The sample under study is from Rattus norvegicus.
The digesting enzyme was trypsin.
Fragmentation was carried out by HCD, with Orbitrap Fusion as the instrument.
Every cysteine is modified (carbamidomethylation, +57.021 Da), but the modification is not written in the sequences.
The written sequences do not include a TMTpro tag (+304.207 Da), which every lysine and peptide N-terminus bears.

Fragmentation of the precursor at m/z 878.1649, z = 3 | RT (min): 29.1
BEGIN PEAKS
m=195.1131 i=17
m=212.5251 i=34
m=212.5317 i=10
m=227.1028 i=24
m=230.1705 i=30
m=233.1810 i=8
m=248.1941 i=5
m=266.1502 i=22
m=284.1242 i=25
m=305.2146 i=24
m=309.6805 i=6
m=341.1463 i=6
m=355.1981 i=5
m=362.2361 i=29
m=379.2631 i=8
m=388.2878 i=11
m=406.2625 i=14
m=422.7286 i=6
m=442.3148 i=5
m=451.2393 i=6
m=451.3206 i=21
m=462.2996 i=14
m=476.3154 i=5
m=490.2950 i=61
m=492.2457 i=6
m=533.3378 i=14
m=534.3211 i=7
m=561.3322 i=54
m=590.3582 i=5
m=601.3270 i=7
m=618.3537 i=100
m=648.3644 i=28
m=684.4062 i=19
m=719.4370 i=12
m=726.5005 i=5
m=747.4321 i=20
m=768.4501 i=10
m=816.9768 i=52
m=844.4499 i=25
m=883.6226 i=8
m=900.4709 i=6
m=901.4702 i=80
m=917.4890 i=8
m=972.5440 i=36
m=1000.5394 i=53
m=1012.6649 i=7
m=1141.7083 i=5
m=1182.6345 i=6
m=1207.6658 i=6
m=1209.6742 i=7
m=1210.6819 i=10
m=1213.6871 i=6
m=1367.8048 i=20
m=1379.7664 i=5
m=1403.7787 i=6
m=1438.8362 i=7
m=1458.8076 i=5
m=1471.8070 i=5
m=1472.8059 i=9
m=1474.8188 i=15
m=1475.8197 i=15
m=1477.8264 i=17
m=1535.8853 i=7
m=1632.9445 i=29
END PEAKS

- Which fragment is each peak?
  y1 +K 451.3206, y2 +K 883.6226, y2++ 442.3148, y3 +E 1012.6649, y4 +E 1141.7083, y6 +PE 1367.8048, y6++ 684.4062, y7 +A 1438.8362, y8 +P 1535.8853, y8++ 768.4501, y9 +P 1632.9445, y9++ 816.9768, b1 +G 362.2361, b2 +Q 490.2950, b3 +A 561.3322, b4 +G 618.3537, b6 +PE 844.4499, b7 +G 901.4702, b8 +V 1000.5394, b4-NH3 601.3270, a2 462.2996, a3 533.3378, a4 590.3582, a8 972.5440, internal-PP 195.1131, internal-PE 227.1028, internal-PPA 266.1502, internal-GPE 284.1242, internal-GPEG 341.1463, internal-PPAPE 492.2457, internal-PEEEK 917.4890, tag ion 305.2146

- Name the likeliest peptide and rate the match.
  GQAGPEGVPPAPEEEKK (99%)

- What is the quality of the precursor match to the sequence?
  Error +1.5 ppm vs. calculated m/z 878.1636.

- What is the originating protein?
  Hypoxia up-regulated protein 1 (Hyou1, Q63617), residues 670 to 686.

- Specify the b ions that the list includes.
  b1, b2, b3, b4, b6, b7 and b8.